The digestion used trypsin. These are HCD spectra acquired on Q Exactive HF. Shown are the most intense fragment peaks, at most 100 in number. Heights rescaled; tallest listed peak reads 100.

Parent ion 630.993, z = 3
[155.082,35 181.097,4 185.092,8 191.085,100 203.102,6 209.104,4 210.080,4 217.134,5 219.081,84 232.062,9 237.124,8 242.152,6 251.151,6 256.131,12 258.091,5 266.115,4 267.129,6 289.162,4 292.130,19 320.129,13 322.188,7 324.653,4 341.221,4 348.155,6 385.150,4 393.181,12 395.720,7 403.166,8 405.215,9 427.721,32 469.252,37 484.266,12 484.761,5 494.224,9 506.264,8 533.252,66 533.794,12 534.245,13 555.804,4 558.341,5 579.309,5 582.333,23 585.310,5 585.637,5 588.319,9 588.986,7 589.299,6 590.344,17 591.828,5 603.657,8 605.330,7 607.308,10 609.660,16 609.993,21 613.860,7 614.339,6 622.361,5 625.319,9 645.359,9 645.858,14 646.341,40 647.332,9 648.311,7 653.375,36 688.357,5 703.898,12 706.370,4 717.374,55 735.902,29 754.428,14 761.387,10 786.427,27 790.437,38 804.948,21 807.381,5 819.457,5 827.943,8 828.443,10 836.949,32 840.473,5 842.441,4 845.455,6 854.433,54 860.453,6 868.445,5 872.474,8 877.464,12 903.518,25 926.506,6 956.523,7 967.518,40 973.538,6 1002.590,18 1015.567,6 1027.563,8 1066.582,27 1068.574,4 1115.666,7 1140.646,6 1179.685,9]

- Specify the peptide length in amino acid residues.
  The peptide has 17 residues.

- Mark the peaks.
  289.162 -> y3+ +GGR; 533.252 -> y5+ +PM[Oxidation]; 267.129 -> y5++; 646.341 -> y6+ +L; 717.374 -> y7+ +A; 854.433 -> y8+ +H; 427.721 -> y8++; 967.518 -> y9+ +L; 484.266 -> y9++; 1066.582 -> y10+ +V; 533.794 -> y10++; 1179.685 -> y11+ +I; 590.344 -> y11++; 735.902 -> y13++ +YQ; 786.427 -> y14++ +T; 836.949 -> y15++ +T; 872.474 -> y16++ +A; 219.081 -> b2+ +M[Oxidation]A; 320.129 -> b3+ +T; 469.252 -> y5-CH4SO+; 653.375 -> y7-CH4SO+; 790.437 -> y8-CH4SO+; 395.720 -> y8-CH4SO++; 903.518 -> y9-CH4SO+; 1002.590 -> y10-CH4SO+; 1115.666 -> y11-CH4SO+; 558.341 -> y11-CH4SO++; 645.858 -> y12-NH3++; 703.898 -> y13-CH4SO++; 754.428 -> y14-CH4SO++; 804.948 -> y15-CH4SO++; 827.943 -> y15-H2O++; 828.443 -> y15-NH3++; 840.473 -> y16-CH4SO++; 155.082 -> b2-CH4SO+; 256.131 -> b3-CH4SO+; 403.166 -> b4-H2O+; 761.387 -> b7-CH4SO+; 807.381 -> b7-H2O+; 860.453 -> b8-CH4SO+; 973.538 -> b9-CH4SO+; 191.085 -> a2+; 292.130 -> a3+; 609.660 -> p-CH4SO+++; 625.319 -> p-NH3+++; 185.092 -> internal TT-H2O; 203.102 -> internal TT; 209.104 -> internal HA; 242.152 -> internal QI; 251.151 -> internal LH; 322.188 -> internal LHA; 341.221 -> internal QIV; 393.181 -> internal TYQ; 405.215 -> internal YQI; 494.224 -> internal TTYQ; 506.264 -> internal TYQI; 609.993 -> p-CH4SO+++ 13C

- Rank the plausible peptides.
  #1 M[Oxidation]ATTYQIVLHALPM[Oxidation]GGR (confident)

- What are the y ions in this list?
  y3, y5, y6, y7, y8, y9, y10, y11, y13, y14, y15 and y16.